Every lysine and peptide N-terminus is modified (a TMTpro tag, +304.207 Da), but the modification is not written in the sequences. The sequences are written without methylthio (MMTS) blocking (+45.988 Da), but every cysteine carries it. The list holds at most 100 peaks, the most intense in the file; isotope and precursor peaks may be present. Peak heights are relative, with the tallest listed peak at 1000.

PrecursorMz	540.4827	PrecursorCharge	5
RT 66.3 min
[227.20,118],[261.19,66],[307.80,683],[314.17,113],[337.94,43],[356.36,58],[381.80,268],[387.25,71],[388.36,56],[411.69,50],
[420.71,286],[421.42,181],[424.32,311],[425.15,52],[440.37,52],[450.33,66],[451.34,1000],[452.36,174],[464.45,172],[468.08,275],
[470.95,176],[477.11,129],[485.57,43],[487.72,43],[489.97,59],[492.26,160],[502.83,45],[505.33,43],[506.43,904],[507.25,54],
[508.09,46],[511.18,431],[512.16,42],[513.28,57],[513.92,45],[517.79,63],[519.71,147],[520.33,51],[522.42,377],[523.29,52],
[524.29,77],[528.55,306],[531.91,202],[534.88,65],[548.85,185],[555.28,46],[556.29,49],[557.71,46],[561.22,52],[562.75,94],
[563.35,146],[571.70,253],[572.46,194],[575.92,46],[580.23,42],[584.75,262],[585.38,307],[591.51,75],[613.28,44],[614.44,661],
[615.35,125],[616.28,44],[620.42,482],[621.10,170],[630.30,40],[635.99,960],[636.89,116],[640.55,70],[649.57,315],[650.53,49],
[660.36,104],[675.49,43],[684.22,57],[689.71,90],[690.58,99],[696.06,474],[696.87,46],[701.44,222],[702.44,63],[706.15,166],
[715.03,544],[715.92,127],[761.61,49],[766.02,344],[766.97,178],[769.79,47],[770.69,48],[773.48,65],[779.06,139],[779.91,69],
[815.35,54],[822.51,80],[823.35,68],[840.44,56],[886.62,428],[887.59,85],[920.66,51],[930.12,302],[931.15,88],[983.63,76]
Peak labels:
y1	451.34
y2	614.44
y2^2+	307.80
y4	840.44
y4^2+	420.71
y5^2+	464.45
y6^2+	528.55
y8^2+	649.57
y9^2+	715.03
y10^2+	779.06
b5^2+	470.95
b6^2+	506.43
b7^2+	571.70
b8^2+	635.99
b9^2+	701.44
b10^2+	766.02
b12^2+	886.62
b13^2+	930.12
b11^2+ or y4-H2O	822.51
y1 isotope	452.36
y2 isotope	615.35
Proposed peptide: HQELQAMQMELQSPEYK
Assignment confidence: confident, 99%
Formula: C105[13C]14H190N26[15N]4O36S2; Precursor mass error: +0.7 ppm; Matched intensity: 48%; Bonds covered: 11 of 16; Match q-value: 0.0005; Protein: ALK tyrosine kinase receptor (ALK, Q9UM73); Location: 1063-1079; Measured neutral mass: 2697.377 Da

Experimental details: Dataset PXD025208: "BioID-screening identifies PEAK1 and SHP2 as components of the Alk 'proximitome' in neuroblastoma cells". Sample organism: Homo sapiens. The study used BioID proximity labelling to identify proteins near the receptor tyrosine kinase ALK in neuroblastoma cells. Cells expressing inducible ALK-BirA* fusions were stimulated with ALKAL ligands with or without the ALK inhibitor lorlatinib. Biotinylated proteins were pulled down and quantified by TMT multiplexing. Experimental condition: strain: neuroblastoma cell line expressing inducible ALK-BirA*; material: cells; extract: streptavidin pull-down of biotinylated proteins. Protease for the digest: trypsin. Spectra were acquired by CID fragmentation; the instrument was Orbitrap Fusion Lumos. Fragments were measured at unit resolution, so match them within 0.5 m/z.